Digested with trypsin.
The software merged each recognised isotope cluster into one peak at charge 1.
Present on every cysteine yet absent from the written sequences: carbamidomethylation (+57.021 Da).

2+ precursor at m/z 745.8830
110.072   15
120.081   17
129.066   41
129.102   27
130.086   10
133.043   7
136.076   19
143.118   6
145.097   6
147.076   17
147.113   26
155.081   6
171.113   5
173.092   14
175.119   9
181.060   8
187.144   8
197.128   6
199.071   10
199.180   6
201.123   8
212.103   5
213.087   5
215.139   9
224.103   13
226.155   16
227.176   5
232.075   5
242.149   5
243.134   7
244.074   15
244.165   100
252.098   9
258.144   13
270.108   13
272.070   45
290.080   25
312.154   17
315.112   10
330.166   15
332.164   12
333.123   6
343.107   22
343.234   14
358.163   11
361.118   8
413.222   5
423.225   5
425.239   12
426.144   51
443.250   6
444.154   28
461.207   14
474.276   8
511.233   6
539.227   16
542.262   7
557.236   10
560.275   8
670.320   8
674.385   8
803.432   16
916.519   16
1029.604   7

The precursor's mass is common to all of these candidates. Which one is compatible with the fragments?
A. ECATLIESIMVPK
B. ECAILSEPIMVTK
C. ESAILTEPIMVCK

Best fit: A

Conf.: secure
Marked peaks:
- 129.102: y_1-H2O+
- 130.086: y_1-NH3+
- 133.043: immonium C(cam)
- 147.113: y_1+
- 226.155: y_2-H2O+
- 244.165: y_2+
- 272.070: b_2-H2O+
- 290.080: b_2+
- 312.154: internal IES-H2O
- 330.166: internal IES
- 332.164: internal SIM
- 333.123: a_3+
- 343.107: b_3-H2O+
- 343.234: y_3+
- 361.118: b_3+
- 443.250: internal LIES
- 444.154: b_4-H2O+
- 461.207: internal ESIM
- 474.276: y_4+
- 557.236: b_5-H2O+
- 670.320: b_6-H2O+
- 674.385: y_6+
- 803.432: y_7+
- 916.519: y_8+
- 1029.604: y_9+